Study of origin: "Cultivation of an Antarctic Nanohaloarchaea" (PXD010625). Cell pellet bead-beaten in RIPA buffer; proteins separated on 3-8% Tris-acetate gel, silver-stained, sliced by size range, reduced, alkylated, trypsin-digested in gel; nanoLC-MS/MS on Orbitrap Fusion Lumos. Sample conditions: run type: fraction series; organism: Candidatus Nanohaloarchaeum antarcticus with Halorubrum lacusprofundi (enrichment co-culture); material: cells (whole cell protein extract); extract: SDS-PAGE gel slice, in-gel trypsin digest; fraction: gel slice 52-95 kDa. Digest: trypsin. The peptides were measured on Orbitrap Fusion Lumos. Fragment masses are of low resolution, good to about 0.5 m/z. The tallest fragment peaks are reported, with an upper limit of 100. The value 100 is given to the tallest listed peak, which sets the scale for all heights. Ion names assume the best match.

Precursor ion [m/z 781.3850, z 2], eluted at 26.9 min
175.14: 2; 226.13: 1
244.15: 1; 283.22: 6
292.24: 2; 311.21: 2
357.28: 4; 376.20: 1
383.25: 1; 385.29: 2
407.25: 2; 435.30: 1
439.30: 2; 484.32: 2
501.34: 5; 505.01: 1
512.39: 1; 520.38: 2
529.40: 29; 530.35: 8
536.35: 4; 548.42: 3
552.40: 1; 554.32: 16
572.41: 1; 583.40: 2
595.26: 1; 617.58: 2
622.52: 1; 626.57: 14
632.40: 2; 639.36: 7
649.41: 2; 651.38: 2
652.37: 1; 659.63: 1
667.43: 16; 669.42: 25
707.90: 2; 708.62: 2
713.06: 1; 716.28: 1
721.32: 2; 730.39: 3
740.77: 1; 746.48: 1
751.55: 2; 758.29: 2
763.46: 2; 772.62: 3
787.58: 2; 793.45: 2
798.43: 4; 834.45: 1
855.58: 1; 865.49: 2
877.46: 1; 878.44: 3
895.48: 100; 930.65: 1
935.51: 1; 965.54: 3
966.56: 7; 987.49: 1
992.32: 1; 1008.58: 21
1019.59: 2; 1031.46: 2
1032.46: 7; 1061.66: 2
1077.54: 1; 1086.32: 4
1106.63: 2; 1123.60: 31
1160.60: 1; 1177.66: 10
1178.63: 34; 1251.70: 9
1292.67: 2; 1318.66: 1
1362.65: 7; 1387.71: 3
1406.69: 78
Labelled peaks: 895.48 [y8], 1123.60 [y10], 669.42 [y6], 1008.58 [y9], 667.43 [b5], 554.32 [b4], 626.57 [y11++], 1251.70 [y11], 639.36 [a5], 283.22 [a2], 501.34 [y4], 536.35 [b4-H2O], 798.43 [y7], 772.62 [prec-H2O++], 878.44 [y8-NH3], 1387.71 [b12], 175.14 [y1], 649.41 [b5-H2O], 865.49 [a7]
Peptide call: FYKDLPEPAPNDR
Probability: 99%
Modified residues: none; Calculated monoisotopic mass: 1560.7573 Da; Precursor mass error: -1.2 ppm; Share of listed intensity explained: 50%; Bonds covered: 8 of 12; Observed mass: 1560.755 Da